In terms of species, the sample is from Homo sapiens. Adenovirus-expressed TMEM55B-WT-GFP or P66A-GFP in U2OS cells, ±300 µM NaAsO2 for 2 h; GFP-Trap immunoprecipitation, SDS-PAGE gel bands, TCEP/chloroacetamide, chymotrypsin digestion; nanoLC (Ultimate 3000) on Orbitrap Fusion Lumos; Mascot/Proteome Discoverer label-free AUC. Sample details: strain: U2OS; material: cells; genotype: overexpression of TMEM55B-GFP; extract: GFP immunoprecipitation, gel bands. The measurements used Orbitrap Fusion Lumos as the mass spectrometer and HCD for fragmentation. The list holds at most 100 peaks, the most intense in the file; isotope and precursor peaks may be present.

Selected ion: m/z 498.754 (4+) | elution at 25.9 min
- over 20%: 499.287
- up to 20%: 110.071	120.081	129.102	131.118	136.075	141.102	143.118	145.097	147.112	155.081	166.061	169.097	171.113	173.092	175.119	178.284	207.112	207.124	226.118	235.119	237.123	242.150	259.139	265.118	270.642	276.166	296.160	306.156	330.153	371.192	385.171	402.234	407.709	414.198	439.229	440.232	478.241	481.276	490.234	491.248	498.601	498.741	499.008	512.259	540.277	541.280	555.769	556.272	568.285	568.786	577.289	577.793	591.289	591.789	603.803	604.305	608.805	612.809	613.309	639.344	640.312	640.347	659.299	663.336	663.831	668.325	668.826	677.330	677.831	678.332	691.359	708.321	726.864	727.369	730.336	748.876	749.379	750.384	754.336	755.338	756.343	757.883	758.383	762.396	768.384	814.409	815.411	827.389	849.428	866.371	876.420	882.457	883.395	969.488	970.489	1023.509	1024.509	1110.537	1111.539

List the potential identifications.
1. ATAPHPAVHSPSAEVTYTR (confidence 99%)

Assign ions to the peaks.
110.071  imm H
136.075  imm Y
141.102  AP-CO internal
143.118  AV-CO internal
145.097  a2
155.081  b2-H2O
169.097  AP internal
171.113  AV internal
173.092  b2
175.119  y1
207.124  PH-CO internal
226.118  b3-H2O
235.119  PH internal
237.123  TY-CO internal
259.139  y2-NH3
265.118  TY internal
270.642  y4(2+)
276.166  y2
306.156  APH internal
385.171  PSAE internal
439.229  y3
440.232  y3 iso1
478.241  b5
512.259  y9(2+)
540.277  y4
541.280  y4 iso1
555.769  y10(2+)
556.272  y10(2+) iso1
568.285  b12-H2O(2+)
568.786  b12-H2O(2+) iso1
577.289  b12(2+)
577.793  b12(2+) iso1
603.803  b13-H2O(2+)
604.305  b13-H2O(2+) iso1
612.809  b13(2+)
613.309  b13(2+) iso1
639.344  y5
640.347  y5 iso1
668.325  b14-H2O(2+)
668.826  b14-H2O(2+) iso1
677.330  b14(2+)
677.831  b14(2+) iso1
678.332  b14(2+) iso2
726.864  b15(2+)
727.369  b15(2+) iso1
748.876  y14-H2O(2+)
749.379  y14-H2O(2+) iso1
757.883  y14(2+)
758.383  y14(2+) iso1
768.384  y6
882.457  b9
969.488  b10
970.489  b10 iso1
1023.509  y9
1024.509  y9 iso1
1110.537  y10
1111.539  y10 iso1

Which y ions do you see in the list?
y1, y2, y3, y4, y5, y6, y9, y10 and y14.

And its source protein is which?
Sorting nexin-19 (SNX19, Q92543), residues 195 to 213.

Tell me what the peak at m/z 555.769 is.
The ion y10(2+) accounts for m/z 555.769: the last 10 residues (SPSAEVTYTR), charge 2+.

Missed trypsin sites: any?
It has none.